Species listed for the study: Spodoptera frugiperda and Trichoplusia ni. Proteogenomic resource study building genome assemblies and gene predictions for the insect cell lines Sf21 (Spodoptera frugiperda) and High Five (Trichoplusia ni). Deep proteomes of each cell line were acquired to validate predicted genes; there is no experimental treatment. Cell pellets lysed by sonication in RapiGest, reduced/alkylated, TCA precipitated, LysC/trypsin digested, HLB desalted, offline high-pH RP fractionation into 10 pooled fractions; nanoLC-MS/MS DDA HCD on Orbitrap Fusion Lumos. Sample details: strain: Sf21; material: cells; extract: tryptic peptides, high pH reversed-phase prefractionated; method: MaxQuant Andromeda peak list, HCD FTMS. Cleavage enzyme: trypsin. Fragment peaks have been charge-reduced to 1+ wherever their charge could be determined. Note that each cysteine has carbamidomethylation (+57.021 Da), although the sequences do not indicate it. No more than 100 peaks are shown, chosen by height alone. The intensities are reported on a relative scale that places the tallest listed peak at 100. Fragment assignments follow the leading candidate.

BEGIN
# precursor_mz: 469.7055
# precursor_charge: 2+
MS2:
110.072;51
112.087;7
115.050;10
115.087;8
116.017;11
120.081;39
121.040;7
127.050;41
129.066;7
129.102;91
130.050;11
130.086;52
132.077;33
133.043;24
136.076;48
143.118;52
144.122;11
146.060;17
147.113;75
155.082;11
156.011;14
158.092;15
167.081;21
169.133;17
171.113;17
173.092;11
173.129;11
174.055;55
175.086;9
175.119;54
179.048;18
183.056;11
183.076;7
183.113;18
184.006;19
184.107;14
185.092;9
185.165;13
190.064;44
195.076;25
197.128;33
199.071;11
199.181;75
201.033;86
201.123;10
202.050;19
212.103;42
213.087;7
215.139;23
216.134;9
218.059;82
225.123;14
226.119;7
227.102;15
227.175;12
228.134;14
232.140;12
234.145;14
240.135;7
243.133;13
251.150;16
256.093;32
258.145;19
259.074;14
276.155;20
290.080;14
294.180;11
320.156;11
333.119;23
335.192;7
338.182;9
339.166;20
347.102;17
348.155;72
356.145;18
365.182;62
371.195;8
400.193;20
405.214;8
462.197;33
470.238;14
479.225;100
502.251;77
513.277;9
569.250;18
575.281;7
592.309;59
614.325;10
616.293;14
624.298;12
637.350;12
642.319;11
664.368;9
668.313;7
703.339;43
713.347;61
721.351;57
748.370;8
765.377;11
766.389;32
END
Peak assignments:
129.102,y(1)-H2O+
130.086,y(1)-NH3+
133.043,Imm-C(cam)
147.113,y(1)+
190.064,a(2)+
218.059,b(2)+
347.102,b(3)+
348.155,y(2)-NH3+
365.182,y(2)+
462.197,y(3)-NH3+
479.225,y(3)+
575.281,y(4)-NH3+
592.309,y(4)+
703.339,y(5)-H2O+
721.351,y(5)+
Suggested sequence: GCEINW[Dioxidation]K
Conf.: probable, 90%
Mods: dioxidation on W6
Matched intensity: 33%
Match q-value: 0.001
Protein: Nucleosome assembly protein 1-like 1 isoform X1 (LOC118270957, A0A9R0D6Y5)
Taxon: Spodoptera frugiperda
Neutral mass: 937.396 Da
Residues the ladder does not order: G1-C2